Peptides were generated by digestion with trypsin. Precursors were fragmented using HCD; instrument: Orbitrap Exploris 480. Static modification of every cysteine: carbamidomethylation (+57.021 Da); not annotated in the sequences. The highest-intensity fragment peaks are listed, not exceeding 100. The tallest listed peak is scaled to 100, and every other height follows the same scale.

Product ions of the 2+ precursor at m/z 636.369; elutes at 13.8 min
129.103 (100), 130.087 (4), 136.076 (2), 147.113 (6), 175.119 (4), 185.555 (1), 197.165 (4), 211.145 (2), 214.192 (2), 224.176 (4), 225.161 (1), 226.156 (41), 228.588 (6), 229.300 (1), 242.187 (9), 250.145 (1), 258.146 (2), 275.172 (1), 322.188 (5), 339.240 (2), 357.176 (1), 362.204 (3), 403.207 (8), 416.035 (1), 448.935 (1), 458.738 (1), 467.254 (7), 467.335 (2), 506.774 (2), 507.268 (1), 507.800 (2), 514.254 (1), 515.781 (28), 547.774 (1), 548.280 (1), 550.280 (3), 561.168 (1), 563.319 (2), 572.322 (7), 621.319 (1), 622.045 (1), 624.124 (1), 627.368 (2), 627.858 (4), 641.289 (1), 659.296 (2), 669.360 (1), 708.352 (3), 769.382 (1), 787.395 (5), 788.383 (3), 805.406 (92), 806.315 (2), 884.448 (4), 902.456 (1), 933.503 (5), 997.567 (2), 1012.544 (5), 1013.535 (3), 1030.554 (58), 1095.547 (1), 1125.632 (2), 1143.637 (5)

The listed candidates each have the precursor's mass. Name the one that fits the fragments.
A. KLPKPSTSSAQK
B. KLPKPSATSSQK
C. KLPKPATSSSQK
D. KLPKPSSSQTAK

Which one? B, KLPKPSATSSQK. Totals of matched b and y ions: 18 for A, 20 for B, 18 for C and 16 for D.

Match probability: 99%
Identified fragments: 147.113 is y1 +K; 275.172 is y2 +Q; 362.204 is y3 +S; 550.280 is y5 +TS; 621.319 is y6 +A; 708.352 is y7 +S; 805.406 is y8 +P; 403.207 is y8^2; 933.503 is y9 +K; 467.254 is y9^2; 1030.554 is y10 +P; 515.781 is y10^2; 1143.637 is y11 +L; 572.322 is y11^2; 242.187 is b2 +KL; 339.240 is b3 +P; 467.335 is b4 +K; 997.567 is b10; 1125.632 is b11 +Q; 563.319 is b11^2; 129.103 is y1-H2O; 130.087 is y1-NH3; 258.146 is y2-NH3; 787.395 is y8-H2O; 788.383 is y8-NH3; 458.738 is y9-NH3^2; 1012.544 is y10-H2O; 1013.535 is y10-NH3; 506.774 is y10-H2O^2; 507.268 is y10-NH3^2; 224.176 is b2-H2O; 225.161 is b2-NH3; 214.192 is a2; 627.368 is precursor-H2O^2; 627.858 is precursor-NH3^2; 211.145 is internal LP; 226.156 is internal PK; 357.176 is internal PSAT